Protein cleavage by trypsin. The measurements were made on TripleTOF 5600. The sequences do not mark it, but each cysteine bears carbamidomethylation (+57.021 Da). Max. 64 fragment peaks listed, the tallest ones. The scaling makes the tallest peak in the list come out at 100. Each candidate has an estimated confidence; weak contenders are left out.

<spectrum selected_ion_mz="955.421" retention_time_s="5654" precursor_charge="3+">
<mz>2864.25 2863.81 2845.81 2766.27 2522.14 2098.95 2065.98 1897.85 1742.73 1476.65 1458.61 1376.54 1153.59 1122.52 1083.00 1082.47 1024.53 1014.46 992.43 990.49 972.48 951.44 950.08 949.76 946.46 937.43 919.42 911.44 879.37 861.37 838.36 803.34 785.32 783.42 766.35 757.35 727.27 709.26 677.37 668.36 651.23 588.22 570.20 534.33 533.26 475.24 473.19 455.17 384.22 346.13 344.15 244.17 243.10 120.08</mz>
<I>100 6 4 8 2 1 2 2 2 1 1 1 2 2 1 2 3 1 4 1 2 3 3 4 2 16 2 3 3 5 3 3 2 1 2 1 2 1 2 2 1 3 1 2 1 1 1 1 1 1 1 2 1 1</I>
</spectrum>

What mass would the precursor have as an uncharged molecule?
2863.241 Da, calculated as (m/z − 1.00728) × 3.

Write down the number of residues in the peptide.
A total of 24 residues.

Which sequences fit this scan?
[Acetyl]-AETEDLHLTCYTHEIQDGLNAS[Phospho]PK [almost certain]

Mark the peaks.
2864.25 [p], 949.76 [p-NH3+++], 992.43 [b16++], 588.22 [b5], 838.36 [b7], 951.44 [b8], 911.44 [y9-H3PO4], 1024.53 [y10-H3PO4], 1742.73 [b14], 1153.59 [y11-H3PO4], 2065.98 [y18-H3PO4], 668.36 [y7-H3PO4], 919.42 [b15-H2O++], 766.35 [y7], 244.17 [y2], 1082.47 [y18++], 1122.52 [y10], 384.22 [y4-H3PO4], 783.42 [y8-H3PO4], 243.10 [b2], 455.17 [b4-H2O], 1458.61 [b12-H2O], 1476.65 [b12], 473.19 [b4], 344.15 [b3], 570.20 [b5-H2O]

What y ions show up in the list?
y2, y7, y10 and y18.

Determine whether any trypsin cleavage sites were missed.
Zero missed sites.

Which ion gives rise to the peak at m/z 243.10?
The ion observed at m/z 243.10 is b2. It represents the first 2 residues (AE), charge 1+.

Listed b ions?
b2, b3, b4, b5, b7, b8, b12, b14 and b16.